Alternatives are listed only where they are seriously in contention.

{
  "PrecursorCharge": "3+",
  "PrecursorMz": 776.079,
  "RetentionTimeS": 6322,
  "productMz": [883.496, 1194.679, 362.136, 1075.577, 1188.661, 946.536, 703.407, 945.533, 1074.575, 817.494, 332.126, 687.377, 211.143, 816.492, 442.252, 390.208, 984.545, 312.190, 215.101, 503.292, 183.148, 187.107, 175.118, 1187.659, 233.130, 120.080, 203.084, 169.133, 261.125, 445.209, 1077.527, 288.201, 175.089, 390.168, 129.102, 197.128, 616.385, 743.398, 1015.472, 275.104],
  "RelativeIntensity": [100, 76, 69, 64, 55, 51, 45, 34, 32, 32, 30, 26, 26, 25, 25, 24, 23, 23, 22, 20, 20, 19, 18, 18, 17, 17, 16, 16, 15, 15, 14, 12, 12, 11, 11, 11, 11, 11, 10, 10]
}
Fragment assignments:
  175.118 y1
  288.201 y2
  687.377 y6
  883.496 y8
  442.252 y8²⁺
  984.545 y9
  1194.679 y11
  203.084 b2
  332.126 b3
  445.209 b4
  1015.472 b10-H2O
  175.089 a2
  312.190 internal-PLT
Candidate peptides: {"MAEILSGTETVPLTPVAQEALR": "strong, 90%"}
Cleavages seen: 9 of 21
From protein: Titin (Ttn, A2ASS6)
Protein's organism: Mus musculus
Neutral mass: 2325.215 Da
Stretches of unproven order: M1-A2, L5-V11, P12-L13, P15-V16, A17-A20
Probable co-eluting peptide: DVM[Oxidation]LEELSLLTNR, charge 2, m/z 774.90; its peaks: b2 215.101, b3 362.136, y3 390.208, y4 503.292, y6 703.407, y7 816.492, y8 945.533, y9 1074.575, y10 1187.659

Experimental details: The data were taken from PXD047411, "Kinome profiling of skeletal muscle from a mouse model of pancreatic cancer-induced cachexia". The sample under study is from Mus musculus. The study examines how pancreatic cancer-induced cachexia changes the active kinome of skeletal muscle. Mice received orthotopic pancreatic cancer cells or a sham surgery. Quadriceps muscle was collected when tumour-bearing mice showed cachexia and was profiled by kinase inhibitor bead enrichment and LC-MS/MS. Protein digestion was performed with trypsin. The fragmentation method was HCD, and the measurements were made on Q Exactive HF.